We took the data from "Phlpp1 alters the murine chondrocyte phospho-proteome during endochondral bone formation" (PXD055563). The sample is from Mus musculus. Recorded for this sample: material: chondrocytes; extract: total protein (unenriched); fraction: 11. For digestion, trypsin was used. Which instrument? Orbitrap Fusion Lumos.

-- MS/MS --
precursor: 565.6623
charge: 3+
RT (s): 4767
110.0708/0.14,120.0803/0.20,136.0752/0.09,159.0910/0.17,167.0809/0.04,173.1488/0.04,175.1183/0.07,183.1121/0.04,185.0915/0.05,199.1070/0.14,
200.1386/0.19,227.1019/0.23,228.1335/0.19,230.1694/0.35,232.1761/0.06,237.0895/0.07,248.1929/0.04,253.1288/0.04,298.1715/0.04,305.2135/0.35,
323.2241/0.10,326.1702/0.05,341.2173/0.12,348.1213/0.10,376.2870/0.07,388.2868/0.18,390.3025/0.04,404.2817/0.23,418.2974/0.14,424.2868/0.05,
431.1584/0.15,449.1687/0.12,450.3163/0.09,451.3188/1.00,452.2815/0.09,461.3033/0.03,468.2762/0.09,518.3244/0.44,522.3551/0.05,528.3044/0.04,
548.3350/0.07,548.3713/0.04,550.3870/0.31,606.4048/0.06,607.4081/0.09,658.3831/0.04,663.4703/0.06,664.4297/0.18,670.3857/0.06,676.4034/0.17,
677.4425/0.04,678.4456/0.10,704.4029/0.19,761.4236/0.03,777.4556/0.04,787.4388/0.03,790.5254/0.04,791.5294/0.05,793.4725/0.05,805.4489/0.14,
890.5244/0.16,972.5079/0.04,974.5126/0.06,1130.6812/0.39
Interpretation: (+304.21)-VNWTPEVNK(+304.21)
Assignment confidence: 99%
Alternatives: none close
Mods: a TMTpro tag on the N-terminus and a TMTpro tag on K9
Molecular formula: C65[13C]14H125N15[15N]4O21
Precursor error: +0.1 ppm
Bond coverage: 7 of 8
From protein: Structural maintenance of chromosomes flexible hinge domain-containing protein 1 (Smchd1, Q6P5D8)
Protein positions: 1094-1102
Protein's organism: Mus musculus
Observed mass: 1693.965 Da
Fragment matches: imm. W 159.0910, cleaved tag 305.2135, int. PEV 326.1702, a1 376.2870, b1 404.2817, y1 451.3188, b2 518.3244, y2-17 548.3350, y3 664.4297, a3 676.4034, b3 704.4029, a4 777.4556, b4-18 787.4388, y4 793.4725, b4 805.4489, y5 890.5244